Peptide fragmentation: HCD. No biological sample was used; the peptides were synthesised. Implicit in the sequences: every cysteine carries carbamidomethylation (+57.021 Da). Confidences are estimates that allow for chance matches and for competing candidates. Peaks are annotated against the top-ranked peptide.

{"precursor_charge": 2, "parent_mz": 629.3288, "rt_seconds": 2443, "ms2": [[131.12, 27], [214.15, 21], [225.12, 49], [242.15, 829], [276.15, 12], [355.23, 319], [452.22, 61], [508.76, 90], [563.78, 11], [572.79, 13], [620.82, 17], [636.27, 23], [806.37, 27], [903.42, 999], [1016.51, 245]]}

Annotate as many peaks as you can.
- a2, 214.15
- b2-NH3, 225.12
- b2, 242.15
- y2, 276.15
- b3, 355.23
- y8 2+, 452.22
- y9 2+, 508.76
- y10-H2O 2+, 563.78
- y10 2+, 572.79
- p-NH3 2+, 620.82
- y5, 636.27
- y7, 806.37
- y8, 903.42
- y9, 1016.51

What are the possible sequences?
IQIPGIMNDEK [99%]

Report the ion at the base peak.
m/z 903.42: y8, the last 8 residues (PGIMNDEK), charge 1+.